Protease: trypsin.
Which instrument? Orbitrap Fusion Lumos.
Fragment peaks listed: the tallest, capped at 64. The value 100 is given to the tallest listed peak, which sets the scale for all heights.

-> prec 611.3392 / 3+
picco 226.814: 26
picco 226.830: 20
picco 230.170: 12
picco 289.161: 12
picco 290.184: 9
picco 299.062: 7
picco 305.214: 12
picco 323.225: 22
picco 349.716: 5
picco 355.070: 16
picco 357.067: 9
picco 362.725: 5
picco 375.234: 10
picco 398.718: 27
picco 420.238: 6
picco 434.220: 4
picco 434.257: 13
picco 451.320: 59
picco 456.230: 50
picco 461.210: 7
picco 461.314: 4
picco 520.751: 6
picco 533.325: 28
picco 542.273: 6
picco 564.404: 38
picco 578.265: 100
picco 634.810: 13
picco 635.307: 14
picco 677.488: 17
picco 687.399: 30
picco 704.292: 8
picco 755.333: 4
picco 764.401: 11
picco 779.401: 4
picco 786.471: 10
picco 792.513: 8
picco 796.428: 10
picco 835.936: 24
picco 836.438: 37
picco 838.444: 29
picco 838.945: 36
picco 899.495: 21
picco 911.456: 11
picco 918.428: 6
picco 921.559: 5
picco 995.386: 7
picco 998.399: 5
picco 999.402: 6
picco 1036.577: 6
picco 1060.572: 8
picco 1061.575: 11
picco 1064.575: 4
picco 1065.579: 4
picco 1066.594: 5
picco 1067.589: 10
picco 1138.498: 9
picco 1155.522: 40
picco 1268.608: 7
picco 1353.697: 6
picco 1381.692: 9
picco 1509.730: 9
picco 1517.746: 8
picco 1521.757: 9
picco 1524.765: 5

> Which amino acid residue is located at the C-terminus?
The residue is lysine (K).

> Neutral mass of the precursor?
Mass (neutral) 1830.996 Da, computed as (m/z − 1.00728) × 3.

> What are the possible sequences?
- [TMTpro]-RGYDDEDILK[TMTpro] (99%)

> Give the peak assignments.
cleaved tag (305.21) | b4^2 (398.72) | y1 (451.32) | b5^2 (456.23) | b1 (461.31) | b6^2 (520.75) | y2 (564.40) | b7^2 (578.27) | b8^2 (634.81) | b8^2 13C (635.31) | y3 (677.49) | b4-17 (779.40) | y4 (792.51) | b4 (796.43) | b5 (911.46) | y5 (921.56) | y6 (1036.58) | b7-17 (1138.50) | b7 (1155.52) | b8 (1268.61) | y9-18 (1353.70) | b9 (1381.69)